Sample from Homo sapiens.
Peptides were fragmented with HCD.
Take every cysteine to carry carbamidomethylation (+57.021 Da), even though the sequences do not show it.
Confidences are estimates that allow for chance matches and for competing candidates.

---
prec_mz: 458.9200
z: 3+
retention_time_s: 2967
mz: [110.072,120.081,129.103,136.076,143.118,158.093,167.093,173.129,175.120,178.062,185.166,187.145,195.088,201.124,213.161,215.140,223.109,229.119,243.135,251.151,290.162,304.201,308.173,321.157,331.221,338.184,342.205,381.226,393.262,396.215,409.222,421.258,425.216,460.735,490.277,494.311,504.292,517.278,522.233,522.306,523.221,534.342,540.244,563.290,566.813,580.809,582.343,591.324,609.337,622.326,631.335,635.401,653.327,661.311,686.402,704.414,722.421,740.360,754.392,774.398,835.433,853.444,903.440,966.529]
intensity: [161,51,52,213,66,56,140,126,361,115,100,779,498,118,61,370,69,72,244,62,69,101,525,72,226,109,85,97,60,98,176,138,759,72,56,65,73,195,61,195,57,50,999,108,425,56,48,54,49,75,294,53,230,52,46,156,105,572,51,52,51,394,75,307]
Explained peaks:
175.120  y1 +R
338.184  y2 +Y
425.216  y3 +S
540.244  y4 +D
653.327  y5 +L
740.360  y6 +S
853.444  y7 +L
966.529  y8 +L
580.809  y10(2+) +GH
215.140  b2 +TL
409.222  b4 +GH
522.306  b5 +L
722.421  b7 +LS
158.093  y1-NH3
321.157  y2-NH3
522.233  y4-H2O
523.221  y4-NH3
835.433  y7-H2O
504.292  b5-H2O
704.414  b7-H2O
187.145  a2
381.226  a4
494.311  a5
167.093  internal-GH-CO
173.129  internal-LS-CO
195.088  internal-GH
201.124  internal-LS
229.119  internal-LD
251.151  internal-HL
308.173  internal-LGH
421.258  internal-LGHL
110.072  imm H
136.076  imm Y
Candidate: TLGHLLSLDSYR
Confidence: 99%
Competing matches: none
Mods: none; Theoretical neutral mass: 1373.7303 Da; Bonds covered: 9 of 11; Taxon: Homo sapiens; Order not shown by the fragments: T1-L2, G3-H4